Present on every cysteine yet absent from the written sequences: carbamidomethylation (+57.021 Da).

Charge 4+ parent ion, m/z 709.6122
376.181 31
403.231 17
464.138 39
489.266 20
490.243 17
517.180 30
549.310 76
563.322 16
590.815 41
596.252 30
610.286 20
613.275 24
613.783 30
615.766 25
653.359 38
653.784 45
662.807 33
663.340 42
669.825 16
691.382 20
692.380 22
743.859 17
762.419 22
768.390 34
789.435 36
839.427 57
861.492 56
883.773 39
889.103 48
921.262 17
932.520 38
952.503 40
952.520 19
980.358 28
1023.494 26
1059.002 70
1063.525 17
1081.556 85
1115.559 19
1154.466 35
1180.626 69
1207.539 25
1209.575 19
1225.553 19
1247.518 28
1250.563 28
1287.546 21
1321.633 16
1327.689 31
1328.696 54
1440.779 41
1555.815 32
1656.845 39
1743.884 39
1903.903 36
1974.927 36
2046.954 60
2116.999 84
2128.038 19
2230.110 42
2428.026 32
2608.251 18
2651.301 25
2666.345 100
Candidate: AVGALGHLAAACSTDLFVELADHLLDR
Posterior probability: 0.99
Alternative assignments: -
Precursor error: -6.6 ppm
Cleavages seen: 19 of 26
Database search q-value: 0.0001
Protein match: Cullin-associated NEDD8-dissociated protein 2 (CAND2, O75155)
Location: 195-221
Protein's organism: Homo sapiens
Neutral mass: 2834.420 Da
Order not shown by the fragments: A1-V2, A4-H7, H23-L24, L25-R27
Peak labels:
- y6-NH3++, 376.181
- y3+, 403.231
- int(CSTD), 464.138
- int(LFVE), 489.266
- y10++, 590.815
- y5+, 653.359
- y6+, 768.390
- y7+, 839.427
- b10+, 861.492
- y25+++, 889.103
- b11+, 932.520
- y8+, 952.520
- y18++, 1023.494
- y19++, 1059.002
- y9-H2O+, 1063.525
- y9+, 1081.556
- y20++, 1115.559
- y10+, 1180.626
- y11+, 1327.689
- y12+, 1440.779
- y13+, 1555.815
- y14+, 1656.845
- y15+, 1743.884
- y16+, 1903.903
- y17+, 1974.927
- y19+, 2116.999
- y20+, 2230.110
- y24+, 2608.251

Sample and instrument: organism=Homo sapiens. Sample conditions: strain: FreeStyle 293-F; material: cells; treatment: vehicle (DMSO); time: 10 min. Digestion of the proteins employed trypsin.